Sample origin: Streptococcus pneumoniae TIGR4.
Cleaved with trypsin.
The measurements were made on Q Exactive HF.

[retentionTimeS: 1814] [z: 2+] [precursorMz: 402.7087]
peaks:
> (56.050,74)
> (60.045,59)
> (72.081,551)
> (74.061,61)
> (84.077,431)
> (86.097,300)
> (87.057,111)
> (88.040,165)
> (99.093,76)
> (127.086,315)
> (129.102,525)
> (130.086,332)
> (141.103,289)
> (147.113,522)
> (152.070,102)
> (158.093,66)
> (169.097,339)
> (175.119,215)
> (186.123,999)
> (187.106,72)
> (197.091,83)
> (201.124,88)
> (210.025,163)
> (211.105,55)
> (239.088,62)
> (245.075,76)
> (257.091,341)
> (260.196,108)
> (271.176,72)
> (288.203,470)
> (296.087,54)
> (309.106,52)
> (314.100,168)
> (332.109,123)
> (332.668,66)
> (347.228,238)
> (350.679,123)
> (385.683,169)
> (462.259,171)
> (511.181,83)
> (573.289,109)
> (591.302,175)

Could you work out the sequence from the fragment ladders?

The precursor sits at m/z 402.7087 with charge 2+, so the neutral mass is 803.403 Da.

y-ion series, C-terminus onward, starting at 19.018 (water plus a proton):
y1 147.113: +128.095 = K
y2 260.196: +113.083 = L/I
y3 347.228: +87.032 = S
y4 462.259: +115.031 = D
y5 591.302: +129.043 = E
From the final y ion to the whole peptide (MH+): 213.11 = possibly G + R, or N + V (order not shown)

Partial sequence: {213.11}EDSLK. L is written for L/I.

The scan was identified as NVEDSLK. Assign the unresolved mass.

The gap of 213.11 is NV, calculated 213.111.
Calculated mass 803.402 Da; observed 803.403 Da.

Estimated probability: 98%
Peak identities:
imm(S): 60.045
imm(V): 72.081
imm(L/I): 86.097
a1: 87.057
imm(D): 88.040
y1-18: 129.102
y1-17: 130.086
y1: 147.113
a2: 186.123
b2-17: 197.091
internal SL: 201.124
internal ED: 245.075
y2: 260.196
internal EDS-18: 314.100
internal EDS: 332.109
y3: 347.228
y4: 462.259
y5-18: 573.289
y5: 591.302